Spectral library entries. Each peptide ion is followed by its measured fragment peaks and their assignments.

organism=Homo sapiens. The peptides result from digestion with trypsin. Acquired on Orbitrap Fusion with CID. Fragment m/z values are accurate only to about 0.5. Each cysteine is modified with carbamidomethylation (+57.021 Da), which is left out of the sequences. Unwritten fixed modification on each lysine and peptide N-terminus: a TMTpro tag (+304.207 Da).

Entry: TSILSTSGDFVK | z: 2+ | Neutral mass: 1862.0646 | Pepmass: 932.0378
#m/z,intensidad,asignación
451.37,750,y1+
606.36,511,b3+
697.52,721,y3+
712.85,464,
719.42,530,b4+
839.78,481,
840.57,866,
841.74,527,
851.60,307,
869.42,516,y5+
889.63,291,b6-H2O+
893.42,285,
894.50,500,
898.77,1000,
905.80,688,
907.76,321,b6+
909.80,410,
911.01,662,
914.16,563,
915.24,367,
916.00,431,
919.05,601,
920.82,369,
922.11,525,
923.29,716,p-H2O++
956.52,372,y6+
1006.22,279,
1014.66,278,
1023.78,301,
1068.00,299,
1068.89,668,
1069.77,325,
1144.75,707,y8+
1166.69,695,b9+
1190.92,290,
1257.74,315,y9+
1259.89,288,
1412.79,560,b11+
1706.96,590,
1708.00,339,
ID confidence: 0.99